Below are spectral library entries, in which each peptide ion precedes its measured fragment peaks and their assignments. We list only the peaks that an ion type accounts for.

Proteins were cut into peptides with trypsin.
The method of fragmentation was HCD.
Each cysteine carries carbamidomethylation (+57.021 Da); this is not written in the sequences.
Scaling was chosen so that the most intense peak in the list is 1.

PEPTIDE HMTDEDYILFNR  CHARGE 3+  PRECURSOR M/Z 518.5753
158.093[0.05] "y1-NH3+"|175.119[0.25] "y1+"|199.181[0.11] "internal-IL-CO"|227.176[0.04] "internal-IL"
233.165[0.08] "internal-LF-CO"|261.159[0.06] "internal-LF"|262.117[0.04] "internal-FN"|269.106[0.23] "b2+"
272.135[0.09] "y2-NH3+"|289.162[0.09] "y2+"|370.157[0.05] "b3+"|419.206[0.08] "y3-NH3+"
436.231[0.57] "y3+"|485.182[0.09] "b4+"|532.286[0.06] "y4-NH3+"|549.316[1.00] "y4+"
614.222[0.07] "b5+"|662.398[0.25] "y5+"|711.237[0.09] "b6-H2O+"|729.253[0.59] "b6+"
874.309[0.06] "b7-H2O+"|892.312[0.36] "b7+"|1005.409[0.06] "b8+"
How sure: 0.99

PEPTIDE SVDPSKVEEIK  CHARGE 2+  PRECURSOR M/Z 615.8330
129.103[0.35] "y1-H2O+"|130.087[0.20] "y1-NH3+"|147.113[0.35] "y1+"|159.113[1.00] "a2+"
187.108[0.39] "b2+"|260.197[0.24] "y2+"|302.136[0.16] "b3+"|313.190[0.06] "internal-PSK"
465.270[0.48] "y8++"|522.784[0.17] "y9++"|670.342[0.14] "internal-PSKVEE"|745.438[0.08] "y6+"
832.480[0.15] "y7+"|929.534[0.51] "y8+"|971.462[0.11] "b9+"|1044.564[0.27] "y9+"
How sure: 0.99

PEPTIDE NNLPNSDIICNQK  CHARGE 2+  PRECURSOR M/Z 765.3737
201.099[0.08] "a2+"|212.067[0.21] "b2-NH3+"|229.094[1.00] "b2+"|342.177[0.33] "b3+"
549.247[0.21] "y4+"|594.793[0.16] "y10++"|662.331[0.14] "y5+"|890.438[0.09] "y7+"
977.482[0.09] "y8+"|1171.553[0.08] "y10-NH3+"|1188.572[0.76] "y10+"
How sure: 0.99

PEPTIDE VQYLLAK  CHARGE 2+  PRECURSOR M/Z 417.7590
129.103[0.49] "y1-H2O+"|130.087[0.37] "y1-NH3+"|136.077[0.34] "Imm-Y"|147.113[0.61] "y1+"
200.138[0.21] "a2+"|211.109[0.39] "b2-NH3+"|218.150[1.00] "y2+"|228.134[0.54] "b2+"
249.161[0.29] "internal-YL-CO"|277.155[0.52] "internal-YL"|331.235[0.56] "y3+"|444.323[0.27] "y4+"
607.389[1.00] "y5+"|718.418[0.52] "y6-NH3+"|735.448[0.41] "y6+"
How sure: 0.99

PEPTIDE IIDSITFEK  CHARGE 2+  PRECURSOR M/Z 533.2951
120.081[0.47] "Imm-F"|129.103[0.28] "y1-H2O+"|130.087[0.14] "y1-NH3+"|147.113[0.27] "y1+"
173.128[0.07] "internal-SI-CO"|197.129[0.03] "internal-IT-H2O"|199.181[1.00] "a2+"|201.123[0.09] "internal-SI"
215.139[0.04] "internal-IT"|221.129[0.07] "internal-TF-CO"|227.176[0.15] "b2+"|229.118[0.05] "internal-ID"
249.123[0.05] "internal-TF"|258.144[0.08] "y2-H2O+"|298.139[0.07] "internal-IDS-H2O"|316.149[0.05] "internal-IDS"
417.199[0.10] "internal-DSIT"|423.224[0.14] "y3+"|524.273[0.20] "y4+"|637.356[0.03] "y5+"
724.388[0.15] "y6+"|821.404[0.07] "y7-H2O+"|839.415[0.77] "y7+"|952.501[0.27] "y8+"
How sure: 0.99